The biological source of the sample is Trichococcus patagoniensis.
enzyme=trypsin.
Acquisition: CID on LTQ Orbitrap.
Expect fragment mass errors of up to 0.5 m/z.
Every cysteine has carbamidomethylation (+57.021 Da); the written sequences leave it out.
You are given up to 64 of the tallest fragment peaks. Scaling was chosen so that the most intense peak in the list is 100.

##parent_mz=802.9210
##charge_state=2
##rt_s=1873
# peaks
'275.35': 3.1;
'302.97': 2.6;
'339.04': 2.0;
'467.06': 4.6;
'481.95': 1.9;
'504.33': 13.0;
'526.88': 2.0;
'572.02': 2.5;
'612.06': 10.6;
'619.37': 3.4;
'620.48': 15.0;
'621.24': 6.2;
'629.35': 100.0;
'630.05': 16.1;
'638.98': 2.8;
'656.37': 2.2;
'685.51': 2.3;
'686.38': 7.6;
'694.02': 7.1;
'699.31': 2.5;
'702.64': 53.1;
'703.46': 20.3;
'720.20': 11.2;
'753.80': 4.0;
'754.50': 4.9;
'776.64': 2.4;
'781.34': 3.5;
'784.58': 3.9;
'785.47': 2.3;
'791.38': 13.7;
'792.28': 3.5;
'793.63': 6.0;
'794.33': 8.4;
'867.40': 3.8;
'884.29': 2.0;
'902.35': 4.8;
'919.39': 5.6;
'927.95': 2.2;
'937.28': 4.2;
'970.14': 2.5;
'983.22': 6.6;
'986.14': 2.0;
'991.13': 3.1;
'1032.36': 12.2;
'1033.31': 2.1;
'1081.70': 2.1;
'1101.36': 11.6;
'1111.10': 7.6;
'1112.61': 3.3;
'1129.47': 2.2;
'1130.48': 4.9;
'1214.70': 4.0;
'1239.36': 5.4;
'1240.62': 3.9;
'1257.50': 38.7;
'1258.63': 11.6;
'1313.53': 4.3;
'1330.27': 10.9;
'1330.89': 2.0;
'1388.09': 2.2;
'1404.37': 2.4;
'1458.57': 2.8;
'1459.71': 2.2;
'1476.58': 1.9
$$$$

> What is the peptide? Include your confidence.
SLFPQLQATDNDKK
P(correct): 0.99
Runners-up: none in contention

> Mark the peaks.
504.33 y4; 619.37 y5; 620.48 y11-H2O 2+; 629.35 y11 2+; 686.38 b6; 702.64 y12 2+; 720.20 y6; 791.38 y7; 792.28 y7 iso1; 867.40 b8-H2O; 902.35 y8-NH3; 919.39 y8; 1032.36 y9; 1033.31 y9 iso1; 1101.36 b10; 1239.36 y11-H2O; 1240.62 y11-NH3; 1257.50 y11; 1258.63 y11 iso1; 1313.53 b12-NH3; 1330.27 b12; 1458.57 b13; 1459.71 b13 iso1